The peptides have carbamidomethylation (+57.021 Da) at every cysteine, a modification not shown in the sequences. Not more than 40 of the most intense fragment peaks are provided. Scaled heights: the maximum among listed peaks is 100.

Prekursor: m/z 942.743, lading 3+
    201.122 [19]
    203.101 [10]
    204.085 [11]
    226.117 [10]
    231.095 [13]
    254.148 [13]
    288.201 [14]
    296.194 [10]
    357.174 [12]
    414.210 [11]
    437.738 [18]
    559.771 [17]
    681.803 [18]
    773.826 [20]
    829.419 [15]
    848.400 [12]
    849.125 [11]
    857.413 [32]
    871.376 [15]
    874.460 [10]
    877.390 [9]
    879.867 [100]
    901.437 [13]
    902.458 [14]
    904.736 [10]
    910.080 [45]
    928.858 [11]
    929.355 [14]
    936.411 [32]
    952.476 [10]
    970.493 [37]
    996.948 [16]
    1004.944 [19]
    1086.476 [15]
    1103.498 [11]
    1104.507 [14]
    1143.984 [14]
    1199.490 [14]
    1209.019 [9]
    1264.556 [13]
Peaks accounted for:
- 201.12: b2
- 203.10: int. ET-CO
- 231.10: int. ET
- 296.19: b3-H2O
- 357.17: int. LQD
- 414.21: int. YHL
- 437.74: y7 2+
- 559.77: y9 2+
- 681.80: y11 2+
- 773.83: y13-H3PO4 2+
- 829.42: a7
- 857.41: b7
- 874.46: y7
- 879.87: y15-H3PO4 2+
- 910.08: p-H3PO4 3+
- 928.86: y15 2+
- 929.36: y15 2+ isotope
- 936.41: y16-H3PO4 2+
- 952.48: b8-H2O
- 970.49: b8
- 1004.94: y17-H3PO4 2+
- 1086.48: y18-H3PO4 2+
- 1143.98: y19-H3PO4 2+
- 1264.56: y21-H3PO4 2+
What it could be:
1. VTLQDYHLPDS(ph)DEDEDEETAIRR	0.90
Bonds covered: 6 of 22
Protein's organism: Rattus norvegicus
Residues whose order the peaks leave open: V1-T2, L3-H7, P9-D12, E13-D14, E15-D16, E17-R23

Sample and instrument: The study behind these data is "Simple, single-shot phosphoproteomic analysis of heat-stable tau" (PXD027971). Species in the dataset: Macaca mulatta and Rattus norvegicus. The protein sample was treated with trypsin for digestion. MS used: Q Exactive.